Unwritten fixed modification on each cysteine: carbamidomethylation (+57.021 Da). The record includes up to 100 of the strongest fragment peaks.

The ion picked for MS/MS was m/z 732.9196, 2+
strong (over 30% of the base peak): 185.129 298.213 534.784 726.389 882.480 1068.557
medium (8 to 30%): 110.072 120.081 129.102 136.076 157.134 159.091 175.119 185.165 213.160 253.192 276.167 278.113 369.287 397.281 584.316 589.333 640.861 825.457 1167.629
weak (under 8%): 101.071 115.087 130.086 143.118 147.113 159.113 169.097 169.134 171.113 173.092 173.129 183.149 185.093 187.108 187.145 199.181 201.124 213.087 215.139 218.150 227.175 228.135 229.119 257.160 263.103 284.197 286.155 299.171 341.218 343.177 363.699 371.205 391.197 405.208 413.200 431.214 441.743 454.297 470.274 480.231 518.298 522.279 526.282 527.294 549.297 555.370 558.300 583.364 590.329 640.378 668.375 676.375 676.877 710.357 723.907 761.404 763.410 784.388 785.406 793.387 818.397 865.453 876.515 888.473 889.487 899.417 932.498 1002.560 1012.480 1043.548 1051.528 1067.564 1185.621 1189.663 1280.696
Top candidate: LALVWGVHALETR (almost certain, 99%)
PTMs: none | Theoretical neutral mass: 1463.8249 Da | Precursor mass error: -0.2 ppm | Explained intensity: 72% | Bond coverage: 12 of 12 | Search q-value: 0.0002 | Observed mass: 1463.825 Da | Order taken from the database: none
Annotated peaks:
y9	1068.557
y8	882.480
b3	298.213
b2	185.129
y9++	534.784
y6	726.389
y2	276.167
y10	1167.629
int. LV-CO	185.165
y10++	584.316
y1	175.119
y5	589.333
a4	369.287
a2	157.134
y11++	640.861
b4	397.281
Imm-H	110.072
y7	825.457
Imm-W	159.091
int. LV	213.160
y4	518.298
int. ALV	284.197
y8++	441.743
y9-NH3	1051.528
y12++ 13C	676.877
y3	405.208
b6	640.378
int. ALVW	470.274
y6++	363.699
y12++	676.375
int. VW	286.155
b8	876.515
int. VWG	343.177
b5	583.364
y8-NH3	865.453
prec-H2O++	723.907
b11	1189.663

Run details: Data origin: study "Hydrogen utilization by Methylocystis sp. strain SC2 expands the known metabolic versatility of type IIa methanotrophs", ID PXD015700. Source organism: Methylocystis hydrogenophila. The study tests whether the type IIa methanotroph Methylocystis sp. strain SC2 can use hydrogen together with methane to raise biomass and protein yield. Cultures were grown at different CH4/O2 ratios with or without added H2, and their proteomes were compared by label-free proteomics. Conditions of this sample: strain: SC2; material: cells. Digest: trypsin. Instrument: Q Exactive.